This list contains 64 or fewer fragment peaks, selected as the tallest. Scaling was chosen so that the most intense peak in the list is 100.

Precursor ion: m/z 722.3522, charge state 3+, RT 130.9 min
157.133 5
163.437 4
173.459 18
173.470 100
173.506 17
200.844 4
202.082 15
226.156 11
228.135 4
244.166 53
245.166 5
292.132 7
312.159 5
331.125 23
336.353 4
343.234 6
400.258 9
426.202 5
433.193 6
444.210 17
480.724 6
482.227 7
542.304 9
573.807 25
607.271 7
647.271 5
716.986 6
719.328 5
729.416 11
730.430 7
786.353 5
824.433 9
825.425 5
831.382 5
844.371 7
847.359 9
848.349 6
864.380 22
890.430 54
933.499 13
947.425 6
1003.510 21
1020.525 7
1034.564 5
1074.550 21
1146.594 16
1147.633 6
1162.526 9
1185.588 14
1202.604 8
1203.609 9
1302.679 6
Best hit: NSEIYQEVQAIC(+58.01)DTLGVPK
Conf.: 99%
PTMs: carboxymethylation on C12
Molecular formula: C93H149N23O34S
Theoretical neutral mass: 2164.0358 Da
Backbone bonds with an ion: 13 of 18
Measured neutral mass: 2164.035 Da
Residues whose order the peaks leave open: N1-S2, Q6-E7, D13-L15, P18-K19
Peak annotations:
157.133 5 unknown
163.437 4 unknown
173.459 18 unknown
173.470 100 unknown
173.506 17 unknown
200.844 4 unknown
202.082 15 b2
226.156 11 y2-H2O
228.135 4 internal VQ
244.166 53 y2
245.166 5 unknown
292.132 7 internal YQ
312.159 5 unknown
331.125 23 b3
336.353 4 unknown
343.234 6 y3
400.258 9 y4
426.202 5 b4-H2O
433.193 6 unknown
444.210 17 b4
480.724 6 unknown
482.227 7 unknown
542.304 9 unknown
573.807 25 unknown
607.271 7 b5
647.271 5 unknown
716.986 6 unknown
719.328 5 unknown
729.416 11 y7
730.430 7 unknown
786.353 5 unknown
824.433 9 unknown
825.425 5 unknown
831.382 5 unknown
844.371 7 unknown
847.359 9 b7-NH3
848.349 6 unknown
864.380 22 b7
890.430 54 y8
933.499 13 unknown
947.425 6 unknown
1003.510 21 y9
1020.525 7 unknown
1034.564 5 unknown
1074.550 21 y10
1146.594 16 unknown
1147.633 6 unknown
1162.526 9 b10
1185.588 14 y11-NH3
1202.604 8 y11
1203.609 9 y11 iso1
1302.679 6 unknown

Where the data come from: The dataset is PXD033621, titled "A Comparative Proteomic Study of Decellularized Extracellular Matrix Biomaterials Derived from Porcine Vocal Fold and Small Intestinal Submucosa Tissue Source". The specimen is from Sus scrofa. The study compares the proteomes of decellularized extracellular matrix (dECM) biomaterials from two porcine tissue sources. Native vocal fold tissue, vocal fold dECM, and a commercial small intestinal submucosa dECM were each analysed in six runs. Proteolysis: trypsin. Run on Orbitrap Fusion.